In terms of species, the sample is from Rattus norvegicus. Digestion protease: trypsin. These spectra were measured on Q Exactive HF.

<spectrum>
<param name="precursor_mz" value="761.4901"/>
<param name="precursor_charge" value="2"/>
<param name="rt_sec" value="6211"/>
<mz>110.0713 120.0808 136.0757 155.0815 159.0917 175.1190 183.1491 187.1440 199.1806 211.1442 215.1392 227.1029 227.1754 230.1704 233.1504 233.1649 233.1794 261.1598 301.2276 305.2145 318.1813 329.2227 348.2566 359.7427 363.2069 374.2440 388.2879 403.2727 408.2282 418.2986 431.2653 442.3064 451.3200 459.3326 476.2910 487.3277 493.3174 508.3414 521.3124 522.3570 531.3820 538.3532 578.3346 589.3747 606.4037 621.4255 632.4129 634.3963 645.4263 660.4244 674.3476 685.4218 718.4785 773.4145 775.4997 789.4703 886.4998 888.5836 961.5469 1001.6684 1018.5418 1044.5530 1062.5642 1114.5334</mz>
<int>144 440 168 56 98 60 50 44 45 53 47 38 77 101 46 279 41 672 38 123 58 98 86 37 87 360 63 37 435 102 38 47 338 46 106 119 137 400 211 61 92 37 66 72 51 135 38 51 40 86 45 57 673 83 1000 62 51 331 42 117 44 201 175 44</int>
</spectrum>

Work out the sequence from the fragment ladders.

Precursor m/z = 761.4901, charge = 2+, neutral mass = 1520.966 Da.

y ladder from the C-terminus, baseline water + proton = 19.018:
y1 451.3200: +432.3022 = K(+304.21)
y2 508.3414: +57.0214 = G
y3 621.4255: +113.0841 = L/I
y4 718.4785: +97.0530 = P
y5 775.4997: +57.0212 = G
y6 888.5836: +113.0839 = L/I
y7 1001.6684: +113.0848 = L/I
The last y ion falls 520.30 short of MH+, which corresponds to a stretch of undetermined residues

b series read N-terminus first; origin at a proton (1.007):
b2 261.1598: +260.1525 = a gap that could be F + L/I
b3 408.2282: +147.0684 = F
b4 521.3124: +113.0842 = L/I
b5 634.3963: +113.0839 = L/I

Combined: <260.1525>FLLLGPLGK[TMTpro]. These steps give only the mass of each gap. Read L as L or I.

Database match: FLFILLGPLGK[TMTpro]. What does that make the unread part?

FL weighs 260.152, for the gap of 260.1525.
Total: 1520.966 Da calculated, 1520.966 Da from the precursor.

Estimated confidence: 0.99
Explained peaks: 120.0808 -> immonium F | 155.0815 -> int GP | 183.1491 -> int PL-CO | 199.1806 -> int IL-CO | 211.1442 -> int PL | 227.1754 -> int IL | 233.1649 -> a2 | 261.1598 -> b2 | 305.2145 -> intact tag | 374.2440 -> int LFI | 408.2282 -> b3 | 451.3200 -> y1 | 487.3277 -> int LFIL | 493.3174 -> a4 | 508.3414 -> y2 | 521.3124 -> b4 | 606.4037 -> a5 | 621.4255 -> y3 | 634.3963 -> b5 | 718.4785 -> y4 | 775.4997 -> y5 | 888.5836 -> y6 | 1001.6684 -> y7